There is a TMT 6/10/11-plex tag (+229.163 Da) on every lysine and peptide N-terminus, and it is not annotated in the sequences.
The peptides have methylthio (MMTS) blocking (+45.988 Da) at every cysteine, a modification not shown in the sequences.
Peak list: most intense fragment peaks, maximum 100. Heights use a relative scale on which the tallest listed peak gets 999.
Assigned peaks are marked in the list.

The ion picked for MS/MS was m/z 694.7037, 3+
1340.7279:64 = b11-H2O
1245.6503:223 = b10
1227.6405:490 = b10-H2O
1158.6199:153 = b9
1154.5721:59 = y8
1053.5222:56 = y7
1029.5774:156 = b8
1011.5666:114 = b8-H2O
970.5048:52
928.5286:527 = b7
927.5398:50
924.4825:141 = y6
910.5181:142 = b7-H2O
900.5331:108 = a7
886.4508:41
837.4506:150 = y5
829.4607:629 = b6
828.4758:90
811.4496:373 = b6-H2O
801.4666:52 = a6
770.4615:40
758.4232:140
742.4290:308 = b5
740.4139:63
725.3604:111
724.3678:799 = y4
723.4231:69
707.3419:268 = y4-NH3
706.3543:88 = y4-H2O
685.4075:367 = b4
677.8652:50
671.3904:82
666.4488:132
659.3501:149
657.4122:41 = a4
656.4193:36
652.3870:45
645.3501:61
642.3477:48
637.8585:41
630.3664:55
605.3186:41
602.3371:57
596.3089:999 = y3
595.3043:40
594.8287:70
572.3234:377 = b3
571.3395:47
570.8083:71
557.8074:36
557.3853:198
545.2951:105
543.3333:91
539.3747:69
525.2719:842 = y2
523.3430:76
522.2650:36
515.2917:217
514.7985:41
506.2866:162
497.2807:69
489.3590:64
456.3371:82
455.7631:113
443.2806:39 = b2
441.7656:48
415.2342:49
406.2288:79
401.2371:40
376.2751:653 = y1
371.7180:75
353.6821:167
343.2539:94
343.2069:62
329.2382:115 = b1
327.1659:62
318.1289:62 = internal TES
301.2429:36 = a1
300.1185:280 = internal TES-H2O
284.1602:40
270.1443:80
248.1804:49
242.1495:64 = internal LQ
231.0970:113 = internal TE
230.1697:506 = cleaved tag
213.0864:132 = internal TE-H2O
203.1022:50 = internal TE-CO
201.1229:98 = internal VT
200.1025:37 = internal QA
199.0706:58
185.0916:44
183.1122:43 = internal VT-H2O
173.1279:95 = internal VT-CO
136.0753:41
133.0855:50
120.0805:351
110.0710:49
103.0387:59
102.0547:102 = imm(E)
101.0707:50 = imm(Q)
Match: VNQ(deam)IGSVTESLQACK
Confidence in the match: 0.45
Alternatives: VNQ(deam)IGSVTESIQACK (confidence 0.45); VN(deam)QIGSVTESLQACK (confidence 0.05)
Measured neutral mass: 2081.089 Da

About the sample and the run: Sampled organism(s): Mus musculus. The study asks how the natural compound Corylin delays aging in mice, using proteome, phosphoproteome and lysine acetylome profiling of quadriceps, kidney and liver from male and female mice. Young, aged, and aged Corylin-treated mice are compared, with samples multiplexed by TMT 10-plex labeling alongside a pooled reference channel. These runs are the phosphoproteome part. Recorded for this sample: strain: C57BL/6J; material: quadriceps muscle; extract: TiO2 phosphopeptide enrichment (acetyl-lysine flow-through); sex: female; mixed groups: young, aged, aged + Corylin, pooled reference. Proteins were cut into peptides with trypsin. What were the spectra measured on? Orbitrap Fusion Lumos.